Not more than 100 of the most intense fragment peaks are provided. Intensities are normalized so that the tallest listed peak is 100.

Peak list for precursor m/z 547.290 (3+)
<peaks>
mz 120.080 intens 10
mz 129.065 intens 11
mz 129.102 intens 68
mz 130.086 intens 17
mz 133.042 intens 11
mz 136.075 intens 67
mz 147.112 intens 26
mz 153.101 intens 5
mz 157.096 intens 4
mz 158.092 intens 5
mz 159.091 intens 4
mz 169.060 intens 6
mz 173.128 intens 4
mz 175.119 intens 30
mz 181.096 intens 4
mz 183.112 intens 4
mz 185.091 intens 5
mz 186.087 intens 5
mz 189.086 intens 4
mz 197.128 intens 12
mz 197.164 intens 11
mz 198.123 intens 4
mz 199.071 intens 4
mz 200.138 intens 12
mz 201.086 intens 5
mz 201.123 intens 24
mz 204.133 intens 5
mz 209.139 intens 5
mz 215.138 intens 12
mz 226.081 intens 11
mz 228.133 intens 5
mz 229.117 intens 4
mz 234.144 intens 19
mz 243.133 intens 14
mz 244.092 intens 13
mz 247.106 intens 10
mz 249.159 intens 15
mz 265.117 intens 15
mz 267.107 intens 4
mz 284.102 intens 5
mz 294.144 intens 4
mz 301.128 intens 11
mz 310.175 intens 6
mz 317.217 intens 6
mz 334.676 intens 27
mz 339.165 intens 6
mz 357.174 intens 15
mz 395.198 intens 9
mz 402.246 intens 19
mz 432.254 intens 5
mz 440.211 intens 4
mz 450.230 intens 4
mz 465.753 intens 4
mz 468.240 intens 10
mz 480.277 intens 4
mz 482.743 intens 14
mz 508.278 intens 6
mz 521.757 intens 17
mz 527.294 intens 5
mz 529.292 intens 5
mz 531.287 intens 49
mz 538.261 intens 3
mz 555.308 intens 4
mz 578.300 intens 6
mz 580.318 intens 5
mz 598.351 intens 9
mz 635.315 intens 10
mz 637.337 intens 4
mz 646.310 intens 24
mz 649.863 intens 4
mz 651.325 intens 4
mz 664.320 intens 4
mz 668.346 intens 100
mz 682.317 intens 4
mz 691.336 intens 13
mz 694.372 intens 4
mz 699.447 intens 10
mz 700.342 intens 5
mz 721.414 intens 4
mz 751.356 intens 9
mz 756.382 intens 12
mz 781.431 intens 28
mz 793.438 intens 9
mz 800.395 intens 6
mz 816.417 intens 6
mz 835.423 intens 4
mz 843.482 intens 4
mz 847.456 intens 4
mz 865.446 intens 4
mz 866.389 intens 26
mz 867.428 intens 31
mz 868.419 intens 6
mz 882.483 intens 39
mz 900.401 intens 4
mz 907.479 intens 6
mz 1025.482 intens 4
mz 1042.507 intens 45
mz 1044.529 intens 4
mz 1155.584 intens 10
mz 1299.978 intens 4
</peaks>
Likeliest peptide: KLENLC(cam)TIHENIR, probability 99%
Modifications: carbamidomethylation on C6
Share of listed intensity explained: 39%
Precursor neutral mass: 1638.848 Da
Ion assignments:
  133.042 imm. C(cam)
  158.092 y1-NH3
  175.119 y1
  334.676 y5²⁺
  339.165 LEN-H2O internal
  357.174 LEN internal
  402.246 y3
  468.240 b4-NH3
  521.757 y8²⁺
  531.287 y4
  578.300 y9²⁺
  598.351 b5
  635.315 y10²⁺
  651.325 y5-NH3
  668.346 y5
  691.336 y11-NH3²⁺
  756.382 y12²⁺
  781.431 y6
  865.446 y7-NH3
  882.483 y7
  1025.482 y8-NH3
  1042.507 y8
  1155.584 y9

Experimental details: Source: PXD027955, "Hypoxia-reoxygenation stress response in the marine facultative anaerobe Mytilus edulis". The analysed material came from Mytilus edulis. Sample conditions: material: digestive gland mitochondria; extract: phosphoprotein enrichment; treatment: normoxic control. The proteins were cleaved with trypsin. Data acquired on Q Exactive.